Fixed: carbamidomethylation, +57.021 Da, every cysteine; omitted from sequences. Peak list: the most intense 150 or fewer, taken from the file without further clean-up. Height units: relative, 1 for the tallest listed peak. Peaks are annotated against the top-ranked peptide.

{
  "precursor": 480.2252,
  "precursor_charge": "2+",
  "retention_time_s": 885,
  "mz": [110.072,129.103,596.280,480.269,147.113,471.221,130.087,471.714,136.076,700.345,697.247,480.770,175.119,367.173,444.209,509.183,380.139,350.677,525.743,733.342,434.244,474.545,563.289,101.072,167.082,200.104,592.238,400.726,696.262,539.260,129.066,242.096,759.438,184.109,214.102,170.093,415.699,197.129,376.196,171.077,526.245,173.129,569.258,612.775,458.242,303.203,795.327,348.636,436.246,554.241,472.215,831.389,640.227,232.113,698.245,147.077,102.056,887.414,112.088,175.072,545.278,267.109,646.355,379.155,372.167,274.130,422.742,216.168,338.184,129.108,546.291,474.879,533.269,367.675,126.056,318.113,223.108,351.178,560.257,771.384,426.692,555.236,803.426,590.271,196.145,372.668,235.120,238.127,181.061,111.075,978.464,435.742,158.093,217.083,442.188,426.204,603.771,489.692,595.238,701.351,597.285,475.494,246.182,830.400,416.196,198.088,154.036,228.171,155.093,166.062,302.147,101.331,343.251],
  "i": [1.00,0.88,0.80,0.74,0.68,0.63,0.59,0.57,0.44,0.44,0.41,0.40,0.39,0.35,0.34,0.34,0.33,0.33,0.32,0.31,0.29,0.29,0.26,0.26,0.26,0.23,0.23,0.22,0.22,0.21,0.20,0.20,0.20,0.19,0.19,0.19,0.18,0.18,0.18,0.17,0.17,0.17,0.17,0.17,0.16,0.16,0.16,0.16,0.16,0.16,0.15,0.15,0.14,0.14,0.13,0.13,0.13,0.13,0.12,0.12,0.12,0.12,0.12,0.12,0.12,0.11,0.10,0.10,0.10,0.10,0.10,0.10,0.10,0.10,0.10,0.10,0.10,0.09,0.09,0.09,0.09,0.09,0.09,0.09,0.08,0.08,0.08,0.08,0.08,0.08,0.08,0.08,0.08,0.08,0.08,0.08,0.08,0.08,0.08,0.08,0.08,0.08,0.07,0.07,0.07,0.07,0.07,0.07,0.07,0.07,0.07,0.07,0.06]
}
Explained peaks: 147.113 (y1+), 246.182 (y2+), 303.203 (y3+), 434.244 (y4+), 563.289 (y5+), 700.345 (y6+), 350.677 (y6++), 831.389 (y7+), 129.103 (y1-H2O+), 130.087 (y1-NH3+), 228.171 (y2-H2O+), 545.278 (y5-H2O+), 242.096 (b2-H2O+), 379.155 (b3-H2O+), 380.139 (b3-NH3+), 509.183 (b4-NH3+), 640.227 (b5-NH3+), 696.262 (b6-H2O+), 697.247 (b6-NH3+), 348.636 (b6-H2O++), 795.327 (b7-H2O+), 101.072 (a1+), 232.113 (a2+), 471.221 (p-H2O++), 471.714 (p-NH3++), 318.113 (int(EMG)), 102.056 (imm(E)), 110.072 (imm(H)), 111.075 (imm(H) isotope), 351.178 (y6++ isotope), 472.215 (p-NH3++ isotope), 698.245 (b6-NH3+ isotope), 701.351 (y6+ isotope)
Ranked matches:
#1 QMHEMGVK	0.99
Chemical formula: C39H66N12O12S2
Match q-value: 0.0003
Species: Mycobacterium tuberculosis
Neutral mass: 958.436 Da
Looks chimeric with: QSSSYGPHGYGSGR, 3+, precursor 480.55. Ions: 175.119 (y1+), 376.196 (y4+), 539.260 (y5+), 596.280 (y6+), 733.342 (y7+), 887.414 (y9+)

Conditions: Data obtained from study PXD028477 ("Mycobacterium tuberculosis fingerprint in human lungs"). The study covers Homo sapiens and Mycobacterium tuberculosis H37Rv. EBC lyophilised; 35 µg protein in 5% SDS, TCEP/chloroacetamide, S-Trap trypsin digestion; nanoLC C18 50 cm, 60 min gradient, Q Exactive HF-X DDA top12 HCD; Mascot search against human and M. tuberculosis H37Rv. Recorded for this sample: material: exhaled breath condensate; extract: total protein, trypsin digest. Enzyme: trypsin. The instrument used was Q Exactive HF-X.